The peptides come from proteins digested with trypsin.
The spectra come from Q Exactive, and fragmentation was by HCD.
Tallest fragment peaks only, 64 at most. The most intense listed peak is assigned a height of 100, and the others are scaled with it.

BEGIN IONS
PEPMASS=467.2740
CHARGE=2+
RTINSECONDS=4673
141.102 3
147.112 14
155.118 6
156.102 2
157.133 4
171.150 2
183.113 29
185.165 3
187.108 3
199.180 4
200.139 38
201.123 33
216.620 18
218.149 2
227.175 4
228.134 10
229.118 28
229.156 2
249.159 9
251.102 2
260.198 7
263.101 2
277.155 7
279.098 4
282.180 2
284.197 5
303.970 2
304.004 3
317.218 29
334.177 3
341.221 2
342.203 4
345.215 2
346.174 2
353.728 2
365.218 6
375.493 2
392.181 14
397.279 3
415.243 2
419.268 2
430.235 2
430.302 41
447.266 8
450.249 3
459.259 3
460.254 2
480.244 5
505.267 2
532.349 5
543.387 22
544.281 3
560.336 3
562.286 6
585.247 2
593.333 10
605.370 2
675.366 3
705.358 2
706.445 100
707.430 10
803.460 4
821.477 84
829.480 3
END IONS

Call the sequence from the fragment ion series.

The precursor has m/z 467.2740 and charge 2+, which gives a neutral mass of 932.533 Da.

y-ion ladder, read starting at the C-terminus, from H2O plus a proton (19.018):
y1 147.112: +128.094 = K
y2 218.149: +71.037 = A
y3 365.218: +147.069 = F
y4 480.244: +115.026 = D
y5 593.333: +113.089 = L/I
Whole peptide (MH+) minus the last y ion: 340.21 = a gap (residues unknown)

b ions: N-terminus first, starting mass one proton (1.007):
b2 228.134: +227.127 = a gap consistent with A + R, or L/I + N, or Q + V
b3 341.221: +113.087 = L/I

The steps fix [227.127 Da]LLDFAK, where a mass stands for residues that they leave open. Mass does not tell L from I, so L stands for either.

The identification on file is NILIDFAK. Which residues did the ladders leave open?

- NI: calculated 227.127, observed 227.127
The peptide's calculated mass is 932.533 Da.

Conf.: firm, 99%
Peak annotations: y1+ (147.112) | a2+ (200.139) | y2-NH3+ (201.123) | y2+ (218.149) | b2+ (228.134) | b3+ (341.221) | y3+ (365.218) | y4+ (480.244) | y5+ (593.333)